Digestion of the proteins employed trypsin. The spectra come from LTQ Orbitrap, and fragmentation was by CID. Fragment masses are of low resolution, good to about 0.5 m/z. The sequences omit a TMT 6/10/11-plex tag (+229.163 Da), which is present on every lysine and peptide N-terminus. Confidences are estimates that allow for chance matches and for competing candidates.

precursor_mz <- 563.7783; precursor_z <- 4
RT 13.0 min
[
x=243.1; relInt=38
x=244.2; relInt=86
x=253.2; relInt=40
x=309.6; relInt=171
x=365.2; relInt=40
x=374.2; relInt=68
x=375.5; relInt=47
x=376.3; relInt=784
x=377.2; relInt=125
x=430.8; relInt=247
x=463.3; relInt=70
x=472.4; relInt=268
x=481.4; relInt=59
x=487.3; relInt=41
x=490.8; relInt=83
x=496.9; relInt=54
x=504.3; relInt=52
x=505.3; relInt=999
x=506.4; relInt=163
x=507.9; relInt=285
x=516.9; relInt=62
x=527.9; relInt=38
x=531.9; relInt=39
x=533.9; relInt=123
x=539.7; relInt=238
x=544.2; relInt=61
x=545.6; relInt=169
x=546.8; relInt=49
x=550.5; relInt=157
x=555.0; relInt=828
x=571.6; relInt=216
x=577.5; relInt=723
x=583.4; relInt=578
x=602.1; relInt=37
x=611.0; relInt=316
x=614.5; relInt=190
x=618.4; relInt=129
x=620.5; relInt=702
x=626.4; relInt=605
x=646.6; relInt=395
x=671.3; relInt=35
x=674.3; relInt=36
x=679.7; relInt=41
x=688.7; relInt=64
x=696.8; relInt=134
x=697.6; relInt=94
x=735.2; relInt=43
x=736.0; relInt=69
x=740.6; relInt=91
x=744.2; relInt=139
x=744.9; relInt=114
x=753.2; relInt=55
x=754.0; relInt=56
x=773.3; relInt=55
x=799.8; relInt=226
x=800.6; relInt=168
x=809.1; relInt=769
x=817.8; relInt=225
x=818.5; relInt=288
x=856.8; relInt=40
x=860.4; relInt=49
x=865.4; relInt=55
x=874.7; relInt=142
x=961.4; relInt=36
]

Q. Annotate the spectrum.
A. 376.3: y1; 505.3: y2; 253.2: y2(2+); 618.4: y3; 309.6: y3(2+); 374.2: y4(2+); 611.0: y8(2+); 646.6: y9(2+); 696.8: y10(2+); 740.6: y11(2+); 544.2: b3; 773.3: b5; 860.4: b6; 961.4: b7; 516.9: b8(2+); 817.8: b13(2+); 874.7: b14(2+); 487.3: y2-H2O; 507.9: b8-H2O(2+); 809.1: b13-H2O(2+); 377.2: y1 M+1; 506.4: y2 M+1

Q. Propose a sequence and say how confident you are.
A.
* QGEDNSTAQDTEELEK (0.99)